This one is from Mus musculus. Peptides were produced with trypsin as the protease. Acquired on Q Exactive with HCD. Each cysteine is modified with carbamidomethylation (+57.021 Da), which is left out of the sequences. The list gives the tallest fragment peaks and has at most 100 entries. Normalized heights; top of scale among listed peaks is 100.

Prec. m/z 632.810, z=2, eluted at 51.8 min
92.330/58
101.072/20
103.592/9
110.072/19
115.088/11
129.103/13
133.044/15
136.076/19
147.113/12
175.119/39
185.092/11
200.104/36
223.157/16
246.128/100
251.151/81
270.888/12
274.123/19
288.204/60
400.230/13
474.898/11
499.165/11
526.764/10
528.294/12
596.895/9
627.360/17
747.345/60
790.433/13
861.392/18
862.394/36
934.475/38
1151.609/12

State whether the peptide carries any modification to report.
No, nothing to report.

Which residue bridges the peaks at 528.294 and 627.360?
Gap: 99.066 | Match: valine (V) | Residue mass: 99.068

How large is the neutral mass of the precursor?
Multiplying (m/z − 1.00728) by 2 gives a neutral mass of 1263.605 Da.

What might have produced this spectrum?
1. AAGMGSYVQPQR | confident

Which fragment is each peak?
175.12 = y1, 934.48 = y8, 200.10 = b3, 101.07 = Imm-Q, 136.08 = Imm-Y, 627.36 = y5, 790.43 = y6, 400.23 = y3, 528.29 = y4, 115.09 = a2

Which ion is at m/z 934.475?
The peak at m/z 934.475 is y8: the last 8 residues (GSYVQPQR), charge 1+.